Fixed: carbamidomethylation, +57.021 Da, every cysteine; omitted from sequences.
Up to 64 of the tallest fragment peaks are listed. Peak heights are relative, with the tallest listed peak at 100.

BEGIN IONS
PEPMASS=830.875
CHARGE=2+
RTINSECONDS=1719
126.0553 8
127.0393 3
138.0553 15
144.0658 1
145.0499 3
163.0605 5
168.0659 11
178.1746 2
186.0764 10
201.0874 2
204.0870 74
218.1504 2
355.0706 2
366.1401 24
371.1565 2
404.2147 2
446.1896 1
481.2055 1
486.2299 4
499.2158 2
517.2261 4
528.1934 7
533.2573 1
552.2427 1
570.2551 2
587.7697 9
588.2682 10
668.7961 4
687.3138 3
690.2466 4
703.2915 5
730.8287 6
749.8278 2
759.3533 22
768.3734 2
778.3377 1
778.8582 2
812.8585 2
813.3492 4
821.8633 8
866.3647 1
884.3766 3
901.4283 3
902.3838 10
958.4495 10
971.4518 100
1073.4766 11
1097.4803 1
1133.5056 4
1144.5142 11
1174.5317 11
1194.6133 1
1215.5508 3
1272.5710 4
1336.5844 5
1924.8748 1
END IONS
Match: AESTGAADGAAPEEGEAK - firm
Modifications: none
Elemental formula: C66H105N19O31
Theoretical neutral mass: 1659.7224 Da
Share of listed intensity explained: 28%
Bond coverage: 12 of 17
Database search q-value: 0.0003
Species: Mus musculus
Measured neutral mass: 1659.735 Da
Order taken from the database: A1-E2, P12-E13, G15-E16, A17-K18
Peaks accounted for: b2+ = 201.0874; y2+ = 218.1504; b4-H2O+ = 371.1565; y4+ = 404.2147; b5+ = 446.1896; b6-H2O+ = 499.2158; b6+ = 517.2261; y5+ = 533.2573; b7-H2O+ = 570.2551; b7+ = 588.2682; y15++ = 687.3138; b8+ = 703.2915; y16++ = 730.8287; y7+ = 759.3533; prec-H2O++ = 821.8633; b11-H2O+ = 884.3766; y9+ = 901.4283; b11+ = 902.3838; y10+ = 958.4495; y11+ = 1073.4766; y12+ = 1144.5142; y13+ = 1215.5508; y14+ = 1272.5710

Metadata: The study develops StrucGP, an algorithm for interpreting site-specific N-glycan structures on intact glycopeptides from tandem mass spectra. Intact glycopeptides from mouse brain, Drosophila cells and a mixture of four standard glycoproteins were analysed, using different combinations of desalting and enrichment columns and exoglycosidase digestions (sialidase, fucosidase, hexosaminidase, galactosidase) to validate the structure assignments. The enzyme used for digestion was trypsin. Precursors were fragmented using HCD; instrument: Orbitrap Fusion Lumos.